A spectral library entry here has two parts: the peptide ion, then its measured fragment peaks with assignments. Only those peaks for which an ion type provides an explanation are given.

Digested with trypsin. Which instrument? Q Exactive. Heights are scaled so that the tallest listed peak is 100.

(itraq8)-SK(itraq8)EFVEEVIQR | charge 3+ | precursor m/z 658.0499
101.0711 [12] <Imm-Q>
102.0554 [12] <Imm-E>
112.0873 [9] <Imm-R-NH3>
175.1188 [100] <y1+>
286.1502 [15] <y2-NH3+>
303.1772 [12] <y2+>
305.2132 [18] <tag ion>
358.1599 [11] <int VEE>
392.2445 [18] <b1+>
412.7791 [12] <b2++>
416.2615 [36] <y3+>
477.2984 [65] <b3++>
515.3266 [39] <y4+>
550.8294 [51] <b4++>
600.3630 [32] <b5++>
600.8643 [37] <b5++ 13C>
644.3663 [38] <y5+>
652.0432 [18] <parent-H2O+++>
652.3824 [29] <parent-H2O+++ 13C>
664.8854 [38] <b6++>
729.4052 [90] <b7++>
755.4091 [19] <y6-H2O+>
773.4158 [77] <y6+>
872.4814 [45] <y7+>
1019.5468 [61] <y8+>
1148.5850 [46] <y9+>
Assignment confidence: almost certain, 99%

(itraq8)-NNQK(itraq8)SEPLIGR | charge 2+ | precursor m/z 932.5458
112.0869 [4] <Imm-R-NH3>
158.0929 [4] <y1-NH3+>
175.1193 [31] <y1+>
211.1446 [5] <int PL>
232.1405 [33] <y2+>
305.2095 [12] <tag ion>
345.2249 [9] <y3+>
419.2506 [21] <b1+>
505.3017 [4] <a2+>
533.2968 [12] <b2+>
538.3307 [8] <y5-NH3+>
555.3609 [100] <y5+>
655.3679 [10] <b6++>
661.3467 [15] <b3+>
666.3868 [3] <y6-H2O+>
684.4031 [11] <y6+>
703.8919 [4] <b7++>
760.4374 [9] <b8++>
771.4339 [24] <y7+>
816.9733 [8] <b9++>
923.5300 [14] <parent-H2O++>
924.0316 [57] <parent-NH3++>
1093.6385 [4] <b4+>
1180.6849 [5] <b5+>
1203.7197 [9] <y8+>
1281.7329 [8] <a6+>
1309.7191 [21] <b6+>
1331.7855 [3] <y9+>
1445.8279 [9] <y10+>
Assignment confidence: almost certain, 99%

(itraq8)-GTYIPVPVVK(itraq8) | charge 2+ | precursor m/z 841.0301
136.0757 [17] <Imm-Y>
169.1337 [15] <int PV-CO>
197.1292 [24] <int PV>
296.1970 [11] <int VPV>
305.2101 [20] <tag ion>
362.2334 [32] <b1+>
435.2881 [4] <a2+>
445.2658 [16] <b2-H2O+>
451.3163 [68] <y1+>
463.2803 [35] <b2+>
550.3849 [25] <y2+>
598.3482 [32] <a3+>
608.3322 [21] <b3-H2O+>
626.3423 [100] <b3+>
711.4292 [28] <a4+>
739.4280 [89] <b4+>
746.5044 [74] <y4+>
836.4770 [4] <b5+>
935.5488 [34] <b6+>
942.6266 [54] <y6+>
Assignment confidence: almost certain, 99%

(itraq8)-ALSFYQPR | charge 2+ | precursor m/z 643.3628
101.0711 [11] <Imm-Q>
112.0873 [9] <Imm-R-NH3>
136.0758 [69] <Imm-Y>
158.0922 [16] <y1-NH3+>
175.1187 [14] <y1+>
255.1451 [80] <y2-NH3+>
272.1710 [60] <y2+>
376.2462 [100] <b1+>
383.2015 [10] <y3-NH3+>
489.3330 [14] <b2+>
563.2943 [15] <y4+>
576.3655 [42] <b3+>
710.3542 [34] <y5+>
723.4261 [15] <b4+>
797.3998 [46] <y6+>
910.4772 [69] <y7+>
1014.5560 [13] <b6+>
Assignment confidence: almost certain, 99%

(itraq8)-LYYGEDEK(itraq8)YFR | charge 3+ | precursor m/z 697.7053
112.0875 [5] <Imm-R-NH3>
136.0758 [100] <Imm-Y>
158.0923 [6] <y1-NH3+>
175.1192 [46] <y1+>
305.1628 [6] <y2-NH3+>
305.2092 [27] <tag ion>
322.1858 [5] <y2+>
390.2974 [17] <a1+>
418.2933 [67] <b1+>
459.2781 [7] <y4++>
485.2515 [7] <y3+>
523.7997 [30] <y5++>
581.3660 [25] <b2+>
674.3422 [13] <y8++>
755.8724 [21] <y9++>
837.4061 [24] <y10++>
1045.5082 [6] <b6+>
1161.6299 [6] <y6+>
1347.6652 [17] <y8+>
Assignment confidence: almost certain, 99%